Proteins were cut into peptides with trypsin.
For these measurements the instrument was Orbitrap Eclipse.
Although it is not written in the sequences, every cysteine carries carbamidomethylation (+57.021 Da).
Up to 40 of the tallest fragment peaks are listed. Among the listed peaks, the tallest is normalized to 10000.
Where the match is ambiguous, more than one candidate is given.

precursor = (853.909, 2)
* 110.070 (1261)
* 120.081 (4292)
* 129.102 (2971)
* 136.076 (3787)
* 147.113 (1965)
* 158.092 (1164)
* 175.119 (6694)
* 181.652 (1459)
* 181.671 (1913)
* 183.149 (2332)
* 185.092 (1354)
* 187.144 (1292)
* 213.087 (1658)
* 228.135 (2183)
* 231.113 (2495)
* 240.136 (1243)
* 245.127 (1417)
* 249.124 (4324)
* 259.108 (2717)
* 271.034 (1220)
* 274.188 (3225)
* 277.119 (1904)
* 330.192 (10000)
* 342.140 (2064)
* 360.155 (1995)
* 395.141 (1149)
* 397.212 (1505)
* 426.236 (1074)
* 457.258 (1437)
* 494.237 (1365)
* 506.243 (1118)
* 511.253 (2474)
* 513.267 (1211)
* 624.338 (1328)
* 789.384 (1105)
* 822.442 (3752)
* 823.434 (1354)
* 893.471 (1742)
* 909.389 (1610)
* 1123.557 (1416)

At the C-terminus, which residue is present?
Lysine (K)

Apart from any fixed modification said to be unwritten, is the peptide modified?
No, none to report.

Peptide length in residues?
14 residues long.

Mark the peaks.
y_1 147.113
y_3 397.212
y_4 511.253
y_5 624.338
y_7 822.442
y_8 893.471
y_13 2+ 789.384
b_2 277.119
y_1-H2O 129.102
b_2-H2O 259.108
b_3-H2O 360.155
a_2 249.124
CYA internal 395.141
PTIN internal 426.236
PTINS internal 513.267
immonium F 120.081
immonium Y 136.076

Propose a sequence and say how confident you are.
EFTLCYAPTINSYK (prob. 99%)

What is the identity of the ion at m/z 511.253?
The ion observed at m/z 511.253 is y_4. It represents the last 4 residues (NSYK), charge 1+.

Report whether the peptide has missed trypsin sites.
No site was missed.

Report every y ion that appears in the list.
y1, y3, y4, y5, y7, y8 and y13.